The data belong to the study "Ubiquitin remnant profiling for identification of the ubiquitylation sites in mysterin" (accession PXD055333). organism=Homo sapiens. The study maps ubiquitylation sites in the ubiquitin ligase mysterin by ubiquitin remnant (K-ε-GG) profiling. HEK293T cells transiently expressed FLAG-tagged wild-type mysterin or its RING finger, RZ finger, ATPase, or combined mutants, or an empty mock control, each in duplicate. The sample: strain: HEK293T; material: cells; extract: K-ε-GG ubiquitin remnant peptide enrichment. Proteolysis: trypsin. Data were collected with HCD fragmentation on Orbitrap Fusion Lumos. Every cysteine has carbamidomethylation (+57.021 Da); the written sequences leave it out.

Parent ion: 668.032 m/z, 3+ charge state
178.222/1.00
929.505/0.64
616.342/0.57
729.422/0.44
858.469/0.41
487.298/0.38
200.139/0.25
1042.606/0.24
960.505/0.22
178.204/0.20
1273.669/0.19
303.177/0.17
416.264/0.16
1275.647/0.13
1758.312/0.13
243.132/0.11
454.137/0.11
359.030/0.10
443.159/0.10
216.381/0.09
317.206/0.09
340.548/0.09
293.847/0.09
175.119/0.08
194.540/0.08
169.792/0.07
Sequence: ESTK[GG]ISSLLAELEAIQR
Probability correct: 99%
Modifications: a diglycine remnant of ubiquitin on K4 | Chemical formula: C85H148N24O31 | Calculated mass: 2001.0742 Da | Protein: Transcription termination factor 2 (TTF2, Q9UNY4) | Protein positions: 989-1005 | Protein's organism: Homo sapiens | Neutral mass: 2001.074 Da | Residues whose order the peaks leave open: E1-L8
What each peak is:
  929.505 y8
  616.342 y5
  729.422 y6
  858.469 y7
  487.298 y4
  960.505 b8
  1273.669 b11
  303.177 y2
  416.264 y3
  243.132 internal EL
  175.119 y1